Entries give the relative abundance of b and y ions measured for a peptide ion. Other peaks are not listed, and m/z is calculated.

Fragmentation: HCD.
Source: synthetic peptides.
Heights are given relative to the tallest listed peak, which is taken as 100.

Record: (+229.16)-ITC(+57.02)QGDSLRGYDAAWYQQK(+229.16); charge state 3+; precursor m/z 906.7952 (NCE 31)
343.254	24	b1
376.276	35	y1
444.302	8	b2
491.271	3	y5++
504.334	18	y2
604.333	4	b3
630.832	9	b9++
632.393	17	y3
732.391	7	b4
740.874	3	b11++
789.413	5	b5
795.456	22	y4
798.388	100	b12++
807.915	4	y11++
864.457	6	y12++
869.425	11	b14++
904.440	50	b6
962.465	13	b15++
965.486	4	y14++
981.536	15	y5
993.997	4	y15++
1043.996	6	b16++
1052.573	7	y6
1123.610	57	y7
1138.042	8	y17++
1188.566	23	y18++
1238.637	5	y8
1458.721	7	y10

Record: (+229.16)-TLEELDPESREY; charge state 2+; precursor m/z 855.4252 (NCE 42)
182.081	2	y1
311.124	2	y2
331.218	20	b1
444.302	10	b2
467.225	2	y3
554.257	34	y4
573.345	20	b3
683.299	1	y5
702.387	29	b4
780.352	100	y6
815.471	8	b5
930.498	43	b6
1008.463	1	y8
1137.506	1	y9
1379.633	1	y11

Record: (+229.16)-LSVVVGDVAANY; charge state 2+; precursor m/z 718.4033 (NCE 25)
182.081	11	y1
296.124	62	y2
343.254	5	b1
367.161	17	y3
430.286	2	b2
438.198	9	y4
529.355	14	b3
537.267	2	y5
628.423	66	b4
727.492	50	b5
784.513	11	b6
899.540	100	b7
998.608	45	b8
1069.646	41	b9
1140.683	41	b10

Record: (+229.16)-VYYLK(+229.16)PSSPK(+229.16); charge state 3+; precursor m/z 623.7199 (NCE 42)
329.239	59	b1
376.276	24	y1
473.328	81	y2
492.302	55	b2
551.355	16	y6++
560.361	21	y3
563.357	22	b5++
607.897	8	y7++
647.393	17	y4
655.365	50	b3
689.429	7	y8++
698.916	4	b8++
744.445	100	y5
768.449	30	b4
770.961	9	y9++
1101.703	4	y6

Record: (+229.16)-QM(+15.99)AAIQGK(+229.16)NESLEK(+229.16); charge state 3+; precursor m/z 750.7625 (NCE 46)
358.229	100	b1
376.276	71	y1
505.318	32	y2
576.301	11	b3
618.402	18	y3
647.338	9	b4
653.393	3	y7++
681.903	9	y8++
705.434	32	y4
708.905	7	b9++
745.933	6	y9++
760.422	4	b5
773.427	2	b10++
802.475	6	y10++
834.477	12	y5
837.993	5	y11++
873.485	6	b12++
888.481	5	b6
948.520	21	y6
1362.799	4	y8
1490.858	3	y9

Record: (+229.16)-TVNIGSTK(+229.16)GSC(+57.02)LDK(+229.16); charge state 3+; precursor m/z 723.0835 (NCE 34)
331.218	31	b1
376.276	100	y1
430.286	22	b2
491.303	14	y2
544.329	27	b3
604.387	5	y3
630.390	24	b8++
633.368	18	y7++
657.413	20	b4
658.901	13	b9++
683.892	13	y8++
702.417	50	b10++
727.408	9	y9++
755.919	41	y10++
764.417	6	y4
782.432	14	b11++
801.467	6	b6
812.461	18	y11++
838.974	5	b12++
851.449	7	y5
869.482	25	y12++
896.487	64	b13++
908.471	18	y6
919.016	23	y13++

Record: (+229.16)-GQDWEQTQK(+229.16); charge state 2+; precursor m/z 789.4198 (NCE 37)
287.192	11	b1
376.276	30	y1
415.250	15	b2
504.334	18	y2
530.277	100	b3
605.382	23	y3
716.357	14	b4
733.441	22	y4
845.399	30	b5
862.483	17	y5
973.458	22	b6
1048.562	36	y6
1074.505	11	b7
1163.589	7	y7
1202.564	9	b8
1291.648	2	y8

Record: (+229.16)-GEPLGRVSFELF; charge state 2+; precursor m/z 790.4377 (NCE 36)
166.086	11	y1
279.170	12	y2
287.192	19	b1
416.234	81	b2
420.250	19	b6++
469.785	3	b7++
513.287	15	b3
586.835	10	b9++
626.371	33	b4
651.356	100	b10++
683.393	13	b5
707.898	28	b11++
839.494	2	b6
897.483	3	y7
954.504	7	y8
1025.594	2	b8
1067.588	3	y9
1164.641	73	y10
1172.662	3	b9
1293.684	5	y11
1301.705	9	b10

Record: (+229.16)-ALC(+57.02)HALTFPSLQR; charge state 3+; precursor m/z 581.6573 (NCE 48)
175.119	21	y1
301.207	41	b1
303.178	4	y2
356.194	34	b4++
391.713	10	b5++
414.291	66	b2
416.262	3	y3
503.294	9	y4
574.322	100	b3
600.346	24	y5
711.381	6	b4
747.415	6	y6
782.418	1	b5
848.462	9	y7
961.547	3	y8
1032.584	1	y9

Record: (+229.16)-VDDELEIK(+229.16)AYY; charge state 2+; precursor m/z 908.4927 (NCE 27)
329.239	16	b1
444.266	27	b2
559.292	53	b3
688.335	16	b4
700.906	51	b8++
736.424	59	b9++
773.440	19	y4
801.419	10	b5
817.956	100	b10++
886.524	25	y5
930.462	29	b6
1015.566	14	y6
1043.546	18	b7
1128.650	11	y7
1257.693	32	y8
1372.720	20	y9
1487.747	19	y10

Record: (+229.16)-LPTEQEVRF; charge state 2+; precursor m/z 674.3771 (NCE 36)
166.086	1	y1
322.187	3	y2
343.254	58	b1
421.256	29	y3
440.307	2	b2
503.254	2	y8++
541.355	7	b3
550.298	2	y4
591.838	8	b8++
670.397	18	b4
678.357	15	y5
798.456	13	b5
807.400	4	y6
908.447	7	y7
927.498	29	b6
1005.500	100	y8
1026.567	5	b7

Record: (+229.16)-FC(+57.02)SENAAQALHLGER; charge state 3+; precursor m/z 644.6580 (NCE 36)
175.119	35	y1
304.162	2	y2
306.167	36	y5++
361.183	42	y3
362.709	8	y6++
377.239	12	b1
398.227	7	y7++
474.267	55	y4
497.775	2	y9++
533.294	6	y10++
537.269	42	b2
611.326	100	y5
624.301	39	b3
724.410	63	y6
729.854	2	b11++
753.344	74	b4
795.447	86	y7
867.387	82	b5
923.506	64	y8
938.424	58	b6
994.543	38	y9
1009.461	46	b7
1065.580	10	y10
1137.520	12	b8
1179.623	5	y11
1208.557	14	b9
1321.641	10	b10

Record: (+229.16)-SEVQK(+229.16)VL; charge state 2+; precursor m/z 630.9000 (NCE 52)
231.170	9	y2
317.202	30	b1
446.245	100	b2
545.313	32	b3
588.428	6	y3
673.372	22	b4
716.487	2	y4

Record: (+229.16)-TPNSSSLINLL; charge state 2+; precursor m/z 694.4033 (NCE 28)
132.102	4	y1
245.186	37	y2
331.218	11	b1
359.229	20	y3
472.313	5	y4
542.314	5	b3
716.378	17	b5
803.410	51	b6
916.494	100	b7
1029.578	61	b8
1143.621	37	b9